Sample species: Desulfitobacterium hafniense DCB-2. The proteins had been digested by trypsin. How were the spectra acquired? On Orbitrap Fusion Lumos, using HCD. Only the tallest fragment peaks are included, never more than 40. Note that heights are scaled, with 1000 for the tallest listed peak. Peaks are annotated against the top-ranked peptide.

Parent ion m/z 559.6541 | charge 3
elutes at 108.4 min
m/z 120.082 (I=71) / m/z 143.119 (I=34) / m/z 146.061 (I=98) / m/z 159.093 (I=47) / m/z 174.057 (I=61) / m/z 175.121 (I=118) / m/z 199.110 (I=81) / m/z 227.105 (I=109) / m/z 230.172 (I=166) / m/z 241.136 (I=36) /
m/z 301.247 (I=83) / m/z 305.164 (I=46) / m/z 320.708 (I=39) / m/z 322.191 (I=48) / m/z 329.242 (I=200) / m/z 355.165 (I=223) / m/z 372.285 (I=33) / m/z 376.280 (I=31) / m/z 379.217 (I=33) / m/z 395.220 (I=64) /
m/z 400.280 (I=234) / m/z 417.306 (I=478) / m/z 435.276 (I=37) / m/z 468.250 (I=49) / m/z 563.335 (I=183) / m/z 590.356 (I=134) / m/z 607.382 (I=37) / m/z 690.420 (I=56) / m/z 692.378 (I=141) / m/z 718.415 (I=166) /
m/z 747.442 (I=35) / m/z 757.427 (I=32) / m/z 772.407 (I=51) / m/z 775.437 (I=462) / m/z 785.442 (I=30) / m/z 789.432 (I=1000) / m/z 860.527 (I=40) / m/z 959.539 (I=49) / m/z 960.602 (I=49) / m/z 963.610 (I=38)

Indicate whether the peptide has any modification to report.
Yes, the peptide carries a TMT 6/10/11-plex tag on the N-terminus and oxidation to kynurenine on W3.

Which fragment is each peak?
175.121 y1
322.191 y2
435.276 y3
563.335 y4
692.378 y5
789.432 y6
395.220 y6^2
959.539 y8
329.242 b1
400.280 b2
590.356 b3
718.415 b4
775.437 b5
305.164 y2-NH3
772.407 y6-NH3
757.427 b5-H2O
301.247 a1
372.285 a2
690.420 a4
747.442 a5
199.110 internal PE-CO
227.105 internal PE
355.165 internal PEQ
468.250 internal IPEQ
120.082 Imm-F
159.093 Imm-W
230.172 tag ion

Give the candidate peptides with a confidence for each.
  [TMT6plex]-VAW[Trp->Kynurenin]QGIPEQLFR (90%)

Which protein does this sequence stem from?
ABC transporter related (Dhaf_3888, B8FSB6), residues 223 to 234.